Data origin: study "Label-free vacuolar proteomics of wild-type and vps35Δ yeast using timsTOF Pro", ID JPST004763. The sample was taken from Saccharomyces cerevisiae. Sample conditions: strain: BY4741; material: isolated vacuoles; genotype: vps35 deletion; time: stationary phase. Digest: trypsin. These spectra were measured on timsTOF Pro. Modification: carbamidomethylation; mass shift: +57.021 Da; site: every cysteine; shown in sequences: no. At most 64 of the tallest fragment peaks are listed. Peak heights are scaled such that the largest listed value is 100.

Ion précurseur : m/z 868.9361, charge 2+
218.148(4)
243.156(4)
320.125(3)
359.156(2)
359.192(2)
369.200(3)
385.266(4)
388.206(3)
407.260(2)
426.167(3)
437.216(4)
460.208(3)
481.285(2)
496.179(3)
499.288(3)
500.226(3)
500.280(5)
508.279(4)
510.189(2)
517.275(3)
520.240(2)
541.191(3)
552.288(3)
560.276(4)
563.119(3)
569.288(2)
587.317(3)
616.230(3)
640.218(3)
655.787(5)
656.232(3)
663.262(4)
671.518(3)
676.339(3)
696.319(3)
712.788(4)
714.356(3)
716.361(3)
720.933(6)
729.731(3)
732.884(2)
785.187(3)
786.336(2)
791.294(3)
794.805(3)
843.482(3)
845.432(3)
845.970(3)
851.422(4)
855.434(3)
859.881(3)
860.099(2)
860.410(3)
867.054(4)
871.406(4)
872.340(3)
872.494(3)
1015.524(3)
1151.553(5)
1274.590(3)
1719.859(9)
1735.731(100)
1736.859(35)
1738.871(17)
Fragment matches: 481.29 = b5-H2O+ | 499.29 = b5+ | 569.29 = b6-NH3+ | 676.34 = y12++ | 860.41 = precursor-NH3++ | 1151.55 = y10+ | 1736.86 = precursor+
ID: QASVISPSETFSENIK [60%] or anything else [40%]
Neutral mass: 1735.858 Da